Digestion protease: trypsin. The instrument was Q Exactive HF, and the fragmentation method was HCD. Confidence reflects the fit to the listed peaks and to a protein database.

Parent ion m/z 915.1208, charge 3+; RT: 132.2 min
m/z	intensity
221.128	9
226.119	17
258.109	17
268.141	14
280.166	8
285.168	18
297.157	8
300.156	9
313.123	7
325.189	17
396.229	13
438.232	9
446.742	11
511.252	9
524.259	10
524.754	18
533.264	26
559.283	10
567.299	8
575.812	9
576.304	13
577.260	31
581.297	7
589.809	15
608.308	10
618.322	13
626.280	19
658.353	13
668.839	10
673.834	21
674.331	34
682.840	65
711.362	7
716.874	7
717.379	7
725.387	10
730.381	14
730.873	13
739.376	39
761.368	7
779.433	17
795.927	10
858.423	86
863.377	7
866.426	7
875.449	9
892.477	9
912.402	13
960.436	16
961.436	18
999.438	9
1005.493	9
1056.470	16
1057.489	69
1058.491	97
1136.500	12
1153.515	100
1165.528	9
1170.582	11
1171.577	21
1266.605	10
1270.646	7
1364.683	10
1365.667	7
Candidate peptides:
1. QRPGHGLEW(kyn)IGEILPGSGSTNYNEK	very likely
Modifications: oxidation to kynurenine on W9 | Elemental formula: C119H183N35O40 | Observed mass: 2742.341 Da
Peak assignments:
* 912.40 = y8
* 999.44 = y9
* 1056.47 = y10
* 1153.52 = y11
* 577.26 = y11^2+
* 1266.61 = y12
* 285.17 = b2
* 576.30 = b5
* 875.45 = b8
* 438.23 = b8^2+
* 533.26 = b9^2+
* 589.81 = b10^2+
* 618.32 = b11^2+
* 1364.68 = b12
* 682.84 = b12^2+
* 739.38 = b13^2+
* 795.93 = b14^2+
* 1136.50 = y11-NH3
* 268.14 = b2-NH3
* 559.28 = b5-NH3
* 858.42 = b8-NH3
* 524.26 = b9-H2O^2+
* 524.75 = b9-NH3^2+
* 581.30 = b10-NH3^2+
* 673.83 = b12-H2O^2+
* 674.33 = b12-NH3^2+
* 730.38 = b13-H2O^2+
* 730.87 = b13-NH3^2+
* 300.16 = internal GLE